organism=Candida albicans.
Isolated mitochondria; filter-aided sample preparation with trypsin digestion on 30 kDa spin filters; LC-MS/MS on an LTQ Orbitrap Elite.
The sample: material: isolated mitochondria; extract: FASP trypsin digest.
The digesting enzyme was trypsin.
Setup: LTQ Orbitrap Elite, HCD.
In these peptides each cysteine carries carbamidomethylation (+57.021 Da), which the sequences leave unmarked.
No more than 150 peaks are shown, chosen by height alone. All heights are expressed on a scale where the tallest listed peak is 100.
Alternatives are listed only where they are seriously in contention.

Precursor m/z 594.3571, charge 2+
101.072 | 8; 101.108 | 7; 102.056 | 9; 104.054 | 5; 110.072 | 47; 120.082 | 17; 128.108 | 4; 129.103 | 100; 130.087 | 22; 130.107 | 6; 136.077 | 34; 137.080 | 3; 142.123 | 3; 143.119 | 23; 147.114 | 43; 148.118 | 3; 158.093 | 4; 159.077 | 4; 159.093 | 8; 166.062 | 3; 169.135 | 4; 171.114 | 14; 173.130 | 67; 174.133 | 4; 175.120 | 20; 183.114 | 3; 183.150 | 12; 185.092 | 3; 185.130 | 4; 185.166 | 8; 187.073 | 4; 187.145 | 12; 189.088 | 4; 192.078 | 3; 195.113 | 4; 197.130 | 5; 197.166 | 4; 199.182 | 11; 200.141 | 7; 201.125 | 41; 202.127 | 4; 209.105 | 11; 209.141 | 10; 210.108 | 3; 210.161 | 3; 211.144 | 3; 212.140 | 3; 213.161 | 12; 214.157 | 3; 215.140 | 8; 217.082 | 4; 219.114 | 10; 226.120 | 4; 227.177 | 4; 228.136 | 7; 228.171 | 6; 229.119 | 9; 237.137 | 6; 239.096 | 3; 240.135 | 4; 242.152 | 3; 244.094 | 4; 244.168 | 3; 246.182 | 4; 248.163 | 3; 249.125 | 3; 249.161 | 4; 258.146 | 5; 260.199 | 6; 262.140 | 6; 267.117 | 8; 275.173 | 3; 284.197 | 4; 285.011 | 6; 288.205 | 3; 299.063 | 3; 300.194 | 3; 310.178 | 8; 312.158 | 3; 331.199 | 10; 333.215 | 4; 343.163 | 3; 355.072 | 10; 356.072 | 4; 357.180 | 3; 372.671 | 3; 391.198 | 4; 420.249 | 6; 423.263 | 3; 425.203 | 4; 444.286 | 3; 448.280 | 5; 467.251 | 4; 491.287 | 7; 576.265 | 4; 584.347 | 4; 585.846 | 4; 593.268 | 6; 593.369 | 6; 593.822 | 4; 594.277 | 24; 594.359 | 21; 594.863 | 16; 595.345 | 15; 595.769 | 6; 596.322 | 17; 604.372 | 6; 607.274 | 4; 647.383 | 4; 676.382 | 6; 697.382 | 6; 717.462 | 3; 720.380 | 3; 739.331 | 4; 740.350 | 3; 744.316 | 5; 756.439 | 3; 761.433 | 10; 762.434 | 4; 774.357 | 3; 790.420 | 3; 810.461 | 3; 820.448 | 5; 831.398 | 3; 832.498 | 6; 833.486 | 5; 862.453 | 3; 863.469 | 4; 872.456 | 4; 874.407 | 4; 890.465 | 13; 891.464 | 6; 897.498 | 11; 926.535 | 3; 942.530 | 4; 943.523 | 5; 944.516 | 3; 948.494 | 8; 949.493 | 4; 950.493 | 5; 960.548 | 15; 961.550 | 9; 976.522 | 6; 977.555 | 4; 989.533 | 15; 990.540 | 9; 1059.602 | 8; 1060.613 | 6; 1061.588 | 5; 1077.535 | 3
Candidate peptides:
#1 KVQDILASSVK - secure
Formula: C52H94N14O17
Calculated monoisotopic mass: 1186.6921 Da
Precursor error: +6.3 ppm
Bond coverage: 10 of 10
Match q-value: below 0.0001
Stretches of unproven order: none
Marked peaks: 101.072 imm Q; 101.108 a1; 129.103 y1-H2O; 130.087 y1-NH3; 130.107 y1-H2O M+1; 147.114 y1; 148.118 y1 M+1; 210.161 b2-H2O; 211.144 b2-NH3; 228.171 b2; 237.137 y5-H2O²⁺; 246.182 y2; 333.215 y3; 420.249 y4; 491.287 y5; 584.347 b5; 585.846 p-NH3²⁺; 594.359 p²⁺; 594.863 p²⁺ M+1; 604.372 y6; 717.462 y7; 832.498 y8; 942.530 b9; 943.523 y9-NH3; 960.548 y9; 961.550 y9 M+1; 1059.602 y10; 1060.613 y10 M+1